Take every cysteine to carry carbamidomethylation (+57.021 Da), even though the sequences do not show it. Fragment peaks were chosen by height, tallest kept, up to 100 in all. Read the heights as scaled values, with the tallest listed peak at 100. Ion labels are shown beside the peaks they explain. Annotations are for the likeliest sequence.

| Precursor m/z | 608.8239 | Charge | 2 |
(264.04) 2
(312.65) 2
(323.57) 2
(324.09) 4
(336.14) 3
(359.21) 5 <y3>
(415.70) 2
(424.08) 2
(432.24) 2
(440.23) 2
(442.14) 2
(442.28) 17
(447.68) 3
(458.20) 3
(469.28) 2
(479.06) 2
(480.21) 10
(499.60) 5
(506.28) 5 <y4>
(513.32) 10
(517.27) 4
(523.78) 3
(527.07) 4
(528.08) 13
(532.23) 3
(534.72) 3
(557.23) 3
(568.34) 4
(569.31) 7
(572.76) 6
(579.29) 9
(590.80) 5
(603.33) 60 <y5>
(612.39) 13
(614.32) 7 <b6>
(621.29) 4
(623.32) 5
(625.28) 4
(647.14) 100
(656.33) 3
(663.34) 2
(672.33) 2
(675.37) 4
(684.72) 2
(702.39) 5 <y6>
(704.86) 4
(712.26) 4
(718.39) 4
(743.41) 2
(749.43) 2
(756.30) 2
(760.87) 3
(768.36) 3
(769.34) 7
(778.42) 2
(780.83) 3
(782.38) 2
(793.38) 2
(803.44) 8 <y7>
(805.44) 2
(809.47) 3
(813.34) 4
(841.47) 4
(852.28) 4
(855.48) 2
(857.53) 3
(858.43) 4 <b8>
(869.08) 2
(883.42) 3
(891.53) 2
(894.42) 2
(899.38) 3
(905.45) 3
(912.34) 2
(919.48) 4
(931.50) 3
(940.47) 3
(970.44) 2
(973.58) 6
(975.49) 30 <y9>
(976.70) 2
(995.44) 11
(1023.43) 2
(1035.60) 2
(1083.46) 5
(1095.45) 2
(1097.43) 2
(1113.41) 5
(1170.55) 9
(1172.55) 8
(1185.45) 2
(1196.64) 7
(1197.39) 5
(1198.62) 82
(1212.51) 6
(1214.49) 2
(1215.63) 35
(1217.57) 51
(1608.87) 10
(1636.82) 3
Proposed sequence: QLGDTVPFPSR
Reliability: very high
Alternatives: n/a
Modified residues: none
Molecular formula: C54H85N15O17
Precursor mass error: +6.9 ppm
Matched intensity: 17%
Backbone bonds with an ion: 6 of 10
Protein: 3-hydroxyacyl-CoA dehydrogenase type-2 (AM587_10017113, W2H2V5)
Observed mass: 1215.633 Da
Order not shown by the fragments: Q1-L2, G3-D4, P9-R11

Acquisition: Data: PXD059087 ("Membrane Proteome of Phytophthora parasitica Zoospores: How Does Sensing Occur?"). Sample origin: Phytophthora nicotianae. Protein cleavage by trypsin. Spectrometer: timsTOF Pro.